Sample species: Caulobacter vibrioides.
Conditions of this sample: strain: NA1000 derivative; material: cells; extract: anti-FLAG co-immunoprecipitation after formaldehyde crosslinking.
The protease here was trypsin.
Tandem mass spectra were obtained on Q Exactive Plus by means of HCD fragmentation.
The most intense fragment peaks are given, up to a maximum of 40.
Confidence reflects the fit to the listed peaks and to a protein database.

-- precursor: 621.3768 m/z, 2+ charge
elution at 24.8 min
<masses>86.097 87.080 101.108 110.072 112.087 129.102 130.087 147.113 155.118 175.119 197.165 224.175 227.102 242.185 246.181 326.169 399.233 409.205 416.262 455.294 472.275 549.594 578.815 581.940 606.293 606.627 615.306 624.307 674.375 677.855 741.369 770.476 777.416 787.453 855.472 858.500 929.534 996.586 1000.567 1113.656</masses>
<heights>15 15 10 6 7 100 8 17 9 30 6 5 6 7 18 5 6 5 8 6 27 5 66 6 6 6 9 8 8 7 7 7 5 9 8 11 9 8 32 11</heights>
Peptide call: KLAAALTTPEVK
ID confidence: 99%
Molecular formula: C56H100N14O17
Mass error: -0.0 ppm
Explained intensity: 57%
Cleavages seen: 9 of 11
Protein: Lipoprotein (CCNA_02747, A0A0H3CD03)
Protein positions: 244-255
Organism: Caulobacter vibrioides
Order not fixed by the main ion series: P9-E10
Fragment ions:
147.11,y1
246.18,y2
472.28,y4
674.38,y6
787.45,y7
858.50,y8
929.53,y9
1000.57,y10
1113.66,y11
242.19,b2
455.29,b5
770.48,b8
996.59,b10
129.10,y1-H2O
130.09,y1-NH3
224.18,b2-H2O
101.11,a1
326.17,internal PEV
86.10,Imm-L/I